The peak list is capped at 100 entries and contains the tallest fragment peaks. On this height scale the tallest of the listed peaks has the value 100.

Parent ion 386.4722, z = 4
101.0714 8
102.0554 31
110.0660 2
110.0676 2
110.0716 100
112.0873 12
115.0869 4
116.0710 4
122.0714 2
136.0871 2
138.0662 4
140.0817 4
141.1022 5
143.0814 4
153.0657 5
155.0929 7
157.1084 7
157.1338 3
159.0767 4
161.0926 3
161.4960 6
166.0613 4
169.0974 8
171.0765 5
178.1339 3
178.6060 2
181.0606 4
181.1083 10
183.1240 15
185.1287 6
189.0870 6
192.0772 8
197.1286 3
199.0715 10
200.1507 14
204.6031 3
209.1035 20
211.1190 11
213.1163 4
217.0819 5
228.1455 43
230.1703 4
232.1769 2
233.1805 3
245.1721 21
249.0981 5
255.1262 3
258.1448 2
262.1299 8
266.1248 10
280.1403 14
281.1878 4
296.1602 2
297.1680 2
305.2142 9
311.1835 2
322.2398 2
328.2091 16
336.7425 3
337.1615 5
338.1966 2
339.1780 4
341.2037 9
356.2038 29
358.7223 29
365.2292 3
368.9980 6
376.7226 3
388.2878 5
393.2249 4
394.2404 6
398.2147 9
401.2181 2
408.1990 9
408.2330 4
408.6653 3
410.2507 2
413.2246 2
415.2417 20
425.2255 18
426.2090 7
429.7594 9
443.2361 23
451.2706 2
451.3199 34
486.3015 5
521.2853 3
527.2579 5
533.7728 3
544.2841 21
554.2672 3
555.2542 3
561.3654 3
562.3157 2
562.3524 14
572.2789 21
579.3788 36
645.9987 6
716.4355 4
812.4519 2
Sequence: RAQSELAAHQK[TMTpro]
Reliability: almost certain, 99%
Close rivals: nothing close
Modified residues: a TMTpro tag on K11 | Error: -0.1 ppm | Source protein: Proteasome subunit alpha type-1 (PSMA1, P25786) | Residues: 51-61 | Organism: Homo sapiens
Ions assigned: imm Q at 101.0714; imm E at 102.0554; imm H at 110.0716; imm R-17 at 112.0873; int AA-28 at 115.0869; int AA at 143.0814; int LA-28 at 157.1338; b3^2+ at 178.6060; int AH-28 at 181.1083; int LA at 185.1287; int SE-28 at 189.0870; int SE-18 at 199.0715; a2 at 200.1507; int AH at 209.1035; b2-17 at 211.1190; b4-18^2+ at 213.1163; int SE at 217.0819; b2 at 228.1455; int HQ at 266.1248; int AAH at 280.1403; whole tag at 305.2142; a3 at 328.2091; int AHQ at 337.1615; b3-18 at 338.1966; b3-17 at 339.1780; b3 at 356.2038; y3^2+ at 358.7223; int LAAH at 393.2249; y4^2+ at 394.2404; int AAHQ at 408.1990; a4 at 415.2417; b4-18 at 425.2255; b4-17 at 426.2090; y5^2+ at 429.7594; b4 at 443.2361; y1 at 451.3199; y6^2+ at 486.3015; a5 at 544.2841; b5-18 at 554.2672; b5-17 at 555.2542; y2-18 at 561.3654; y2-17 at 562.3524; b5 at 572.2789; y2 at 579.3788; y3 at 716.4355

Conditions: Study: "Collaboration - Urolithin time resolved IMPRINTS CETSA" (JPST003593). organism=Homo sapiens. Time-resolved IMPRINTS-CETSA was used to profile changes in protein thermal stability and abundance in HEK293 cells treated with urolithin. Cells from three biological replicates treated with DMSO or urolithin for 30 min, 2 h, 6 h and 12 h were heated and multiplexed with TMT16 labels, and each multiplex was fractionated before LC-MS. Sample details: strain: HEK293; material: cells; fraction: 2. The peptides result from digestion with trypsin. Instrument: Q Exactive; fragmentation: HCD.